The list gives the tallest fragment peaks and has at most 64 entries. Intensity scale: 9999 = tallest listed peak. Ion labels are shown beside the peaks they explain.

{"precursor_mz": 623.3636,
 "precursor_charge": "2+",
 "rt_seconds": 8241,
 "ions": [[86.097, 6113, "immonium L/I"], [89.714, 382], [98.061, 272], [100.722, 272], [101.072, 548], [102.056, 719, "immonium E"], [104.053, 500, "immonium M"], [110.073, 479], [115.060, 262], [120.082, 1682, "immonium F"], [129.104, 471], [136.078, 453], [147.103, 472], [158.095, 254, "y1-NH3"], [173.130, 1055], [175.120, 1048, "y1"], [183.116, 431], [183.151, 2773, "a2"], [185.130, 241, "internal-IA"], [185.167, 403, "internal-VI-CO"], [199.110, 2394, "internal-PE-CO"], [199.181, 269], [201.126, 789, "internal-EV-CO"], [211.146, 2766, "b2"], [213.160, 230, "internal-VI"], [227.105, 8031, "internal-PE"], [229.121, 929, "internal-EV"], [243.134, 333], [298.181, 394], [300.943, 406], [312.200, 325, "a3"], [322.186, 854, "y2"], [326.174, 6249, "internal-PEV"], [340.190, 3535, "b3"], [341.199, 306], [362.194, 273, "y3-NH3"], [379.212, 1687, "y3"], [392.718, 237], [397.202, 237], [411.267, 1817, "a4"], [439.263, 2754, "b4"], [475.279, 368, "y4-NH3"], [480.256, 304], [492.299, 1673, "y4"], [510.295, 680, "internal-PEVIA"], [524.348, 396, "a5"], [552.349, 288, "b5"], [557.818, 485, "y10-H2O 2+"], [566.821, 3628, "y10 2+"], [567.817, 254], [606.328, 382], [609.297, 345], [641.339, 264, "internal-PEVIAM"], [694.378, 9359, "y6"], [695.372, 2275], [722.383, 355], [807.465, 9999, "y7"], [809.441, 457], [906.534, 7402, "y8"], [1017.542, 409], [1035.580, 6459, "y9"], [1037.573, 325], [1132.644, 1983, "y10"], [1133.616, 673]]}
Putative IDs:
  LPEVIAMLGFR	almost certain, 99%
Modified residues: none
Elemental formula: C58H96N14O14S
Calculated monoisotopic mass: 1244.6951 Da
Precursor mass error: +14.1 ppm
Cleavages seen: 9 of 10
Protein: Catenin delta-1 (CTNND1, O60716)
Location: 368-378
Neutral mass: 1244.713 Da
Specificity: one end was not made by the enzyme

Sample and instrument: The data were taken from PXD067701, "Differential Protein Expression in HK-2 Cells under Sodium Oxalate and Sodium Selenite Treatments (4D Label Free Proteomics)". organism=Homo sapiens. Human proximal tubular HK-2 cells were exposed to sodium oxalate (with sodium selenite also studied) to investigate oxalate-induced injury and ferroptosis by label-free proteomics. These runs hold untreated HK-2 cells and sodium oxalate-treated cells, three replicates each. The sample: strain: HK-2; material: cells. The peptides result from digestion with trypsin. Tandem mass spectra were obtained on Q Exactive by means of HCD fragmentation.